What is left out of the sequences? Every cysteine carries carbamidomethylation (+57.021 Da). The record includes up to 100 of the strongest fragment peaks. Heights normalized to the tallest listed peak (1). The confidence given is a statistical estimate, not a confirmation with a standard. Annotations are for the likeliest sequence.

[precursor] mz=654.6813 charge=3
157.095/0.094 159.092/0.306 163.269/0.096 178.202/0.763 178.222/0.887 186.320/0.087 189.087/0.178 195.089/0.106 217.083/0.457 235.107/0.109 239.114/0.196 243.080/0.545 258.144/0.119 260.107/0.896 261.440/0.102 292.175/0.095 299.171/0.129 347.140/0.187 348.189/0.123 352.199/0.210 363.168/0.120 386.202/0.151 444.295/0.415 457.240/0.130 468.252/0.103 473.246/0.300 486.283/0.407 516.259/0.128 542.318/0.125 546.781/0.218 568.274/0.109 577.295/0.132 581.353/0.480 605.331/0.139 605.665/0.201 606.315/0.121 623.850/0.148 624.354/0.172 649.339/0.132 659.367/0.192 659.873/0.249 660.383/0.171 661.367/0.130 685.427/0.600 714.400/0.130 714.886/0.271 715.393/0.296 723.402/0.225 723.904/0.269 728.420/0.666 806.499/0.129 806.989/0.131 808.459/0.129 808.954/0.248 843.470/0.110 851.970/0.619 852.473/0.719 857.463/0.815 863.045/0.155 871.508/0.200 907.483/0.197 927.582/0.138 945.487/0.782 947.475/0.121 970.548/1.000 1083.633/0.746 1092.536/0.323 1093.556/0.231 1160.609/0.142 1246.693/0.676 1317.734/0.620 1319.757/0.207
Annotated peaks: 444.295 -> y4, 581.353 -> y5 +H, 728.420 -> y6 +F, 857.463 -> y7 +E, 970.548 -> y8 +L, 1083.633 -> y9 +L, 542.318 -> y9²⁺, 1246.693 -> y10 +Y, 623.850 -> y10²⁺, 1317.734 -> y11 +A, 659.367 -> y11²⁺, 723.402 -> y12²⁺ +Q, 808.459 -> y14²⁺ +GL, 851.970 -> y15²⁺ +S, 260.107 -> b2 +MQ, 347.140 -> b3 +S, 714.400 -> y12-H2O²⁺, 714.886 -> y12-NH3²⁺, 907.483 -> y16-NH3²⁺, 243.080 -> b2-NH3, 195.089 -> int. HG, 235.107 -> int. AY, 258.144 -> int. SGL, 299.171 -> int. GLQ, 363.168 -> int. QAY, 386.202 -> int. QSGL, 624.354 -> y10²⁺ iso1, 659.873 -> y11²⁺ iso1, 715.393 -> y12-NH3²⁺ iso1, 723.904 -> y12²⁺ iso1, 852.473 -> y15²⁺ iso1
Proposed sequence: MQSGLQAYLLEFHGLVR, probability 99%
Molecular formula: C89H140N24O24S | Error: +1.4 ppm | Intensity explained: 55% | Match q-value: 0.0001 | Observed mass: 1961.022 Da

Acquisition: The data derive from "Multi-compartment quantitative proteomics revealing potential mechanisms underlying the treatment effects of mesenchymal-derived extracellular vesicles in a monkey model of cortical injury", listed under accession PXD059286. Species sampled: Macaca mulatta. High Select depletion of abundant plasma proteins, detergent-cocktail extraction, precipitation and on-pellet trypsin digestion (SEPOD); nano-LC on 65 cm CSH C18 column, 180 min gradient, Orbitrap Fusion Lumos DDA, 240k MS1, HCD MS2 in Orbitrap. Conditions of this sample: material: depleted plasma; health: cortical injury of primary motor cortex; time: 14 days after injury (before second infusion). Protein cleavage by trypsin. Spectra from Orbitrap Fusion Lumos, fragmentation method HCD.